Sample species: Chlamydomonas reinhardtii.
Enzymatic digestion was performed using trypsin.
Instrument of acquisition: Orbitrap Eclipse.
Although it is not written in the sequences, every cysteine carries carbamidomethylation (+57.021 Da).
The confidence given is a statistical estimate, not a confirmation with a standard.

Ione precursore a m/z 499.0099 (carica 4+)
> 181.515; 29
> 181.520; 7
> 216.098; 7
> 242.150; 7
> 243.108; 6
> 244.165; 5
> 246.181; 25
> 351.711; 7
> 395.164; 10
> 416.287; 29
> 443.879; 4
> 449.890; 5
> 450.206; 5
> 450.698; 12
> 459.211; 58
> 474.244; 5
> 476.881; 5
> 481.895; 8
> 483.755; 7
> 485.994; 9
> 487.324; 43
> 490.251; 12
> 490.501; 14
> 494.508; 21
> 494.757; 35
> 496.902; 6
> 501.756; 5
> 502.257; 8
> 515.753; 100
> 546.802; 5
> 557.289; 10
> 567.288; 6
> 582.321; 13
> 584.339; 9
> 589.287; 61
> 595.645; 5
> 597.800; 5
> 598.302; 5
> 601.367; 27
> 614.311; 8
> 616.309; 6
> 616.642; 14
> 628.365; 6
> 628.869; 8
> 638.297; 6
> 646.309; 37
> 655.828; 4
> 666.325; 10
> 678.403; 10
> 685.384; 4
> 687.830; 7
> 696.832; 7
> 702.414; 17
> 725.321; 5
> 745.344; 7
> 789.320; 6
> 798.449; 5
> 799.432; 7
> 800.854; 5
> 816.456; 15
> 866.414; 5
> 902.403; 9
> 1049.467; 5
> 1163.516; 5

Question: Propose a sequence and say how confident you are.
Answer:
1. KPGM[Oxidation]TRDDLFNTNAGIVK, 98%

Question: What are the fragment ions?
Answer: 216.10 (int NT), 242.15 (int AGI), 243.11 (int NAG), 244.17 (y5(2+)), 246.18 (y2), 351.71 (y7(2+)), 416.29 (y4), 450.21 (b8-H2O(2+)), 450.70 (b8-NH3(2+)), 459.21 (b8(2+)), 487.32 (y5), 494.51 (prec-H2O(4+)), 494.76 (prec-NH3(4+)), 515.75 (b9(2+)), 584.34 (y6-NH3), 589.29 (b10(2+)), 601.37 (y6), 616.31 (b17(3+)), 646.31 (b11(2+)), 685.38 (y7-NH3), 687.83 (b12-H2O(2+)), 696.83 (b12(2+)), 702.41 (y7), 745.34 (b13-NH3(2+)), 798.45 (y8-H2O), 799.43 (y8-NH3), 816.46 (y8)

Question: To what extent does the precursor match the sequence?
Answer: Calculated m/z 499.0097 implies an error of +0.3 ppm.

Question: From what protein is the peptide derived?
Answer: malate dehydrogenase (MDH2, P93106), residues 117 to 134.